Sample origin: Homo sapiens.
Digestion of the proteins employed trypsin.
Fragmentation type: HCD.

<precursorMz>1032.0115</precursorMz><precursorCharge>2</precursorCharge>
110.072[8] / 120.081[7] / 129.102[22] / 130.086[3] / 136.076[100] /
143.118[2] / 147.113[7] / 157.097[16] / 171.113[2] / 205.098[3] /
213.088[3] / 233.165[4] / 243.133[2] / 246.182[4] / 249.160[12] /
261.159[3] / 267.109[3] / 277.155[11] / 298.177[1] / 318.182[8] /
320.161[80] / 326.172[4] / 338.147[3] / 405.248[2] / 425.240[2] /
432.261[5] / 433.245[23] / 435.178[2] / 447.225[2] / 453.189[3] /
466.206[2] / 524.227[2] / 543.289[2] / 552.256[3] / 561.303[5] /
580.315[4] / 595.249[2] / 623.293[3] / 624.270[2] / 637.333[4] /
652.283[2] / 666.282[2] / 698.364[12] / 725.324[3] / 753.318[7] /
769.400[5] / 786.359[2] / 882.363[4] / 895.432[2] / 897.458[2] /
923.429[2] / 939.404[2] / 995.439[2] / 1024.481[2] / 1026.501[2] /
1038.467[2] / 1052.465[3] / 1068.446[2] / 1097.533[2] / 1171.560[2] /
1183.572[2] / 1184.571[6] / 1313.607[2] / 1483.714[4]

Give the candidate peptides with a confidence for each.
* (+43.01)-LYLFGLESAEQAHEWVK [secure, 99%]

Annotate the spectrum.
110.072 -> immonium H | 120.081 -> immonium F | 129.102 -> a1 | 130.086 -> y1-NH3 | 136.076 -> immonium Y | 143.118 -> int. GL-CO | 147.113 -> y1 | 157.097 -> b1 | 171.113 -> int. GL | 205.098 -> int. FG | 233.165 -> int. LF-CO | 243.133 -> int. LE | 246.182 -> y2 | 249.160 -> int. YL-CO | 261.159 -> int. LF | 267.109 -> int. HE | 277.155 -> int. YL | 318.182 -> int. LFG | 320.161 -> b2 | 338.147 -> int. AHE | 405.248 -> a3 | 432.261 -> y3 | 433.245 -> b3 | 435.178 -> int. HEW-H2O | 447.225 -> int. FGLE | 453.189 -> int. HEW | 466.206 -> int. EQAH | 524.227 -> int. AHEW | 543.289 -> y4-H2O | 552.256 -> int. HEWV | 561.303 -> y4 | 580.315 -> b4 | 637.333 -> b5 | 698.364 -> y5 | 769.400 -> y6 | 897.458 -> y7 | 1026.501 -> y8 | 1097.533 -> y9 | 1184.571 -> y10 | 1313.607 -> y11 | 1483.714 -> y13